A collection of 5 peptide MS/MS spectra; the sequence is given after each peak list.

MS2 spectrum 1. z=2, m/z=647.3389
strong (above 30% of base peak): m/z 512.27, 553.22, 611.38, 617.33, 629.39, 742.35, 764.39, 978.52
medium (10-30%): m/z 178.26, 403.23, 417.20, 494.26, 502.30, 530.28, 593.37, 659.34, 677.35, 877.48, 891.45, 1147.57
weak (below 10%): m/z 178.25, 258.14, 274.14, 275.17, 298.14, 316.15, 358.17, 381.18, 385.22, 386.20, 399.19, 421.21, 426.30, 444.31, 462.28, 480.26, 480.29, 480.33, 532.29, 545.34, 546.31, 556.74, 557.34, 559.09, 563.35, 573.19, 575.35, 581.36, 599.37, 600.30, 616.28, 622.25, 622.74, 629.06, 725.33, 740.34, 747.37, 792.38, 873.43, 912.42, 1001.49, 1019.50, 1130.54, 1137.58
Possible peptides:
1. DSITLFDVQQK (high, 99%)
Ions assigned:
- 764.39: y6
- 617.33: y5
- 978.52: y8
- 512.27: b5-H2O
- 877.48: y7
- 891.45: b8
- 530.28: b5
- 403.23: y3
- 677.35: b6
- 502.30: y4
- 659.34: b6-H2O
- 1147.57: b10
- 417.20: b4
- 298.14: b3-H2O
- 546.31: y9++
- 873.43: b8-H2O
- 399.19: b4-H2O
- 792.38: b7
- 1019.50: b9
- 385.22: y3-H2O
- 386.20: y3-NH3
- 747.37: y6-NH3
- 275.17: y2
- 316.15: b3
- 1001.49: b9-H2O
- 258.14: y2-NH3
- 1130.54: b10-NH3
- 600.30: y5-NH3

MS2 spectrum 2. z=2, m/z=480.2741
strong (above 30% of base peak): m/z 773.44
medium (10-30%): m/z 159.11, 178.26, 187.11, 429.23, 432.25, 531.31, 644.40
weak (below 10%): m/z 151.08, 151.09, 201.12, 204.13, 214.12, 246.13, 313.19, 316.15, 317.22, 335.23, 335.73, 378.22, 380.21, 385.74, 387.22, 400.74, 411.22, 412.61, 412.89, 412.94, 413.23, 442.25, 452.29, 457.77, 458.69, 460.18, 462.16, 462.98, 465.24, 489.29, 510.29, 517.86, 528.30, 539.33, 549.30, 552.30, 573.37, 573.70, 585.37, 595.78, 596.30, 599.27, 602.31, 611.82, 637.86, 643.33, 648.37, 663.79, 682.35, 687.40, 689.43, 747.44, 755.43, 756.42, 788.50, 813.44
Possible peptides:
1. SVELVDIGK (high, 99%)
Ions assigned:
- 773.44: y7
- 159.11: a2
- 531.31: y5
- 187.11: b2
- 644.40: y6
- 432.25: y4
- 429.23: b4
- 316.15: b3
- 528.30: b5
- 755.43: y7-H2O
- 317.22: y3
- 756.42: b7
- 204.13: y2
- 510.29: b5-H2O
- 387.22: y7++
- 378.22: y7-H2O++
- 643.33: b6
- 411.22: b4-H2O
- 813.44: b8

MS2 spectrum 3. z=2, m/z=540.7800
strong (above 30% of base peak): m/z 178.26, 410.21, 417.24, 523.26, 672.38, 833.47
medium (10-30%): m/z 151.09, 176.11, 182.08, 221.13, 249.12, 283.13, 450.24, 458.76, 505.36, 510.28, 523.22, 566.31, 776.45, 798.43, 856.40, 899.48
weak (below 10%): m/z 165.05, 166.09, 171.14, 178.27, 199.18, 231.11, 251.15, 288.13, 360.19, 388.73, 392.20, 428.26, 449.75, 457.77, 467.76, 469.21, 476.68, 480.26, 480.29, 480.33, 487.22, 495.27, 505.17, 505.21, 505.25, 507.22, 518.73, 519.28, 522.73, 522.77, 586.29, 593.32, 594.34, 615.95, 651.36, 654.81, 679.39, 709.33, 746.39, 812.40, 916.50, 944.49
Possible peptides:
1. HLPFVGFTY (high, 99%)
Ions assigned:
- 899.48: b8
- 798.43: b7
- 283.13: y2
- 450.24: b8++
- 182.08: y1
- 812.40: y7-H2O
- 594.34: b5
- 251.15: b2
- 495.27: b4
- 586.29: y5
- 651.36: b6
- 469.21: y4-H2O
- 487.22: y4

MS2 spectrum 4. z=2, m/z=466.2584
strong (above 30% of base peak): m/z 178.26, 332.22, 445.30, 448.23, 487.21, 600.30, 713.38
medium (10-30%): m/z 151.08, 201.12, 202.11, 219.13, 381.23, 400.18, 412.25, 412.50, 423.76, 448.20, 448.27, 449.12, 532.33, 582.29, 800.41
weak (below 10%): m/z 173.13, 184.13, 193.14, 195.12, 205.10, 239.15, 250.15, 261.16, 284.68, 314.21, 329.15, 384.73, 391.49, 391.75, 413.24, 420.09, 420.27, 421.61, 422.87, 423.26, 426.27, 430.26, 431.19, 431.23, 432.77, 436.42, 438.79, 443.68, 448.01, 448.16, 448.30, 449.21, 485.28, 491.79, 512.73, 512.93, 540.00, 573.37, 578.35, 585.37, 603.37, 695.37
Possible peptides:
1. AEQASILSL (high, 99%)
Ions assigned:
- 600.30: b6
- 332.22: y3
- 487.21: b5
- 445.30: y4
- 713.38: b7
- 219.13: y2
- 582.29: b6-H2O
- 800.41: b8
- 532.33: y5
- 400.18: b4
- 201.12: y2-H2O
- 329.15: b3
- 695.37: b7-H2O
- 603.37: y6
- 314.21: y3-H2O

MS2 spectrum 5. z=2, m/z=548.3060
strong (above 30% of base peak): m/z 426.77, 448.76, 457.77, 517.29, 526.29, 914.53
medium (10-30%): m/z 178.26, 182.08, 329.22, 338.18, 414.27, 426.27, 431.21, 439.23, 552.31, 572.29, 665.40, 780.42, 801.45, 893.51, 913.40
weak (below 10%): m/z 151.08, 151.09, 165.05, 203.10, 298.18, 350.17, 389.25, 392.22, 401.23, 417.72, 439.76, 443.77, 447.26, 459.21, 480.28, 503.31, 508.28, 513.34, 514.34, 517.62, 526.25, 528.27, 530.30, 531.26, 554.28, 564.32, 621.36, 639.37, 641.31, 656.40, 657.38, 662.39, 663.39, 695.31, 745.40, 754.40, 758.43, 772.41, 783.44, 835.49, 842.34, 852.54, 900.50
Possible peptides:
1. TTLDIITRY (high, 99%)
Ions assigned:
- 914.53: b8
- 457.77: b8++
- 526.29: b5-H2O
- 448.76: b8-H2O++
- 439.23: y3
- 893.51: y7
- 780.42: y6
- 182.08: y1
- 552.31: y4
- 665.40: y5
- 338.18: y2
- 431.21: b4
- 657.38: b6
- 298.18: b3-H2O
- 203.10: b2
- 639.37: b6-H2O
- 447.26: y7++
- 758.43: b7

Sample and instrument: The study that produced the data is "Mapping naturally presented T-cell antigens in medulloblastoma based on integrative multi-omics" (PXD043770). Sampled organism(s): Homo sapiens. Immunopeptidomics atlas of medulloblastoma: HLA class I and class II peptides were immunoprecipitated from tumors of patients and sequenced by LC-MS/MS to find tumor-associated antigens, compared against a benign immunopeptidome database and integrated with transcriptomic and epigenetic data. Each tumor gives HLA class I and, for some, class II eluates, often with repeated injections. No protease digestion was performed before the peptides were measured. Mass spectrometer: Orbitrap Fusion Lumos. Fragmentation method: CID.